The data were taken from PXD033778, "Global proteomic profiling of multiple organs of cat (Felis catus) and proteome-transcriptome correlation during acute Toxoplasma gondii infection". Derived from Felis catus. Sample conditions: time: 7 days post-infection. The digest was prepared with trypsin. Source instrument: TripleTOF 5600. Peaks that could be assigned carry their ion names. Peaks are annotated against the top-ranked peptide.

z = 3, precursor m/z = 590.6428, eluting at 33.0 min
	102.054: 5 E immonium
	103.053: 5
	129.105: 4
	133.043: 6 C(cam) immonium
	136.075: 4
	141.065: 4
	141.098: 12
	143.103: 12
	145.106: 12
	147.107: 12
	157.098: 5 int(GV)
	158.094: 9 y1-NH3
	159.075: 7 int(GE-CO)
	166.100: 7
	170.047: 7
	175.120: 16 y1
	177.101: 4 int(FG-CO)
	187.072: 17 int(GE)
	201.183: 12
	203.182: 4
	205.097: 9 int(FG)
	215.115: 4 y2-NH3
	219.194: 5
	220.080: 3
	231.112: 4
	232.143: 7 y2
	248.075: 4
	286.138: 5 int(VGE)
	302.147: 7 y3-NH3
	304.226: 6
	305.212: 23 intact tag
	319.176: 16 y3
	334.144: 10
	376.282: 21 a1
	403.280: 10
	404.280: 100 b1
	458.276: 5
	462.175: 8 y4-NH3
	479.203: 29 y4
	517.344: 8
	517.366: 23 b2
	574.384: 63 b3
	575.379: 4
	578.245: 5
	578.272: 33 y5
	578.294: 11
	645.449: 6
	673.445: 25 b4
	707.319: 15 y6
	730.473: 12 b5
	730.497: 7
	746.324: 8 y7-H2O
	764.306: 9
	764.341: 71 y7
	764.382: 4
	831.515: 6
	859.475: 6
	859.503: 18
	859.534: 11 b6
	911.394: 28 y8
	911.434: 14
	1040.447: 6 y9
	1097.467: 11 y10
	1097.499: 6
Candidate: [iTRAQ8plex]-VIGVGEFGEVC[Carbamidomethyl]SGR (99%)
Modifications: an iTRAQ 8-plex tag on the N-terminus and carbamidomethylation on C11; Theoretical neutral mass: 1768.9085 Da; Precursor error: -1.1 ppm; Intensity explained: 71%; Backbone bonds with an ion: 13 of 13; From protein: receptor protein-tyrosine kinase (EPHA4, A0ABI7XXM4); Precursor neutral mass: 1768.907 Da; Order not fixed by the main ion series: none